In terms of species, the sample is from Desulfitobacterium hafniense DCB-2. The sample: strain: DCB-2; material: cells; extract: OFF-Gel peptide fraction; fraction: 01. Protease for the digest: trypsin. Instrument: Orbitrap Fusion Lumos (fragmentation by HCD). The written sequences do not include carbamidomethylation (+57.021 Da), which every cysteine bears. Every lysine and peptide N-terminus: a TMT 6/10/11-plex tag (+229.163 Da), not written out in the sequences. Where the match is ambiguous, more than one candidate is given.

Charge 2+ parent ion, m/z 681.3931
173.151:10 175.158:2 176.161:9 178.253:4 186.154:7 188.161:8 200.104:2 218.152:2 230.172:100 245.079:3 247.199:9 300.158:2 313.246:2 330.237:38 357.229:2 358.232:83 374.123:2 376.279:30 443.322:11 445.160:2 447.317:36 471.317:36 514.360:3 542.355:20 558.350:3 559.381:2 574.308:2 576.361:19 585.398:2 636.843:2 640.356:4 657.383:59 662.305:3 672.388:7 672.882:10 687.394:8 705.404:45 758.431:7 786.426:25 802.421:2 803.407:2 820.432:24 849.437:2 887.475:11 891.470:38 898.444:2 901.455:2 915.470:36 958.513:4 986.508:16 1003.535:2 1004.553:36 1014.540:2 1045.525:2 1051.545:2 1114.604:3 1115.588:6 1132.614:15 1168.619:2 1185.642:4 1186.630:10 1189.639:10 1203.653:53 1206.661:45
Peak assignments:
ion	m/z
y1	376.279
y2	447.317
y3	576.361
y4	705.404
y5	820.432
y6	891.470
y7	1004.553
b1	358.232
b2	471.317
b3	542.355
b4	657.383
b5	786.426
b6	915.470
b7	986.508
y3-H2O	558.350
y4-H2O	687.394
y5-H2O	802.421
y5-NH3	803.407
b4-NH3	640.356
b6-NH3	898.444
a1	330.237
a2	443.322
a3	514.360
a5	758.431
a6	887.475
a7	958.513
precursor-H2O²⁺	672.388
precursor-NH3²⁺	672.882
internal-DE	245.079
internal-LAD	300.158
internal-DEE	374.123
internal-ADEE	445.160
cleaved tag	230.172
ID: QLADEEAK, very strong
Calculated mass: 1360.7604 Da
Mass error: +8.3 ppm
Share of listed intensity explained: 76%
Backbone bonds with an ion: 7 of 7
Organism: Desulfitobacterium hafniense
Stretches of unproven order: none